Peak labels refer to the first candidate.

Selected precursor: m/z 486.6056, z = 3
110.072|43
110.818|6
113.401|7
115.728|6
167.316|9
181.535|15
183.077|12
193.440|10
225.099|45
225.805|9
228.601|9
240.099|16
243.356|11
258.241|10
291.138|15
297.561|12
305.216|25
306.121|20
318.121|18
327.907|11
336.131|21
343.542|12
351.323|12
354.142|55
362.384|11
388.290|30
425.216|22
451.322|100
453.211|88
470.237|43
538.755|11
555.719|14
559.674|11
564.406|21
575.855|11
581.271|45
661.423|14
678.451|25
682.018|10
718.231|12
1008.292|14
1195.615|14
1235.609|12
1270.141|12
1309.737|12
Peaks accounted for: 110.072 (imm. H) | 225.099 (b2+) | 291.138 (b5++) | 305.216 (tag ion) | 336.131 (b3-H2O+) | 354.142 (b3+) | 425.216 (a4+) | 451.322 (y1+) | 453.211 (b4+) | 564.406 (y2+) | 581.271 (b5+) | 661.423 (y3-NH3+) | 678.451 (y3+)
Ranked matches:
1) HSEVQQANLK[TMTpro] [confident, 99%]
Molecular formula: C56[13C]7H105N17[15N]2O20; Calculated monoisotopic mass: 1456.7959 Da; Precursor mass error: -0.6 ppm; Matched intensity: 55%; Bonds covered: 7 of 9; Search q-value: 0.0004; From protein: Coatomer subunit beta' (Copb2, O55029); Precursor neutral mass: 1456.795 Da; Residues the ladder does not order: H1-S2, Q6-A7

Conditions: Organism: Mus musculus. Sample details: strain: Ts65Dn x B6C3F1 offspring; material: cerebral cortex synaptic fraction; extract: Triton-insoluble synaptic fraction. For digestion, trypsin was used. MS used: Orbitrap Fusion.